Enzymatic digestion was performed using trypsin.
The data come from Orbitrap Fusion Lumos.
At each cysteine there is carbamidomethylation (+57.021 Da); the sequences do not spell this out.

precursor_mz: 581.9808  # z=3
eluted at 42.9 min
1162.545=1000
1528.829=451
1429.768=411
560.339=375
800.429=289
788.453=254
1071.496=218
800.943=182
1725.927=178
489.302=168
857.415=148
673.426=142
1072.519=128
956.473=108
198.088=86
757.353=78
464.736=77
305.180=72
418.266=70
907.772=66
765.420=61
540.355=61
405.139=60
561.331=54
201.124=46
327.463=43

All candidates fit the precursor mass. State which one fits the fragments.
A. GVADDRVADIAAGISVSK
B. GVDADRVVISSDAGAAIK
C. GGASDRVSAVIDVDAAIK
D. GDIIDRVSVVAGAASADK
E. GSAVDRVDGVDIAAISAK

Chosen: E (GSAVDRVDGVDIAAISAK).

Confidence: secure
Fragment assignments:
  305.180 y3
  418.266 y4
  489.302 y5
  560.339 y6
  673.426 y7
  788.453 y8
  1429.768 y14
  1528.829 y15
  800.429 y16++
  857.415 b9
  956.473 b10
  1071.496 b11
  201.124 y2-NH3
  198.088 b3-H2O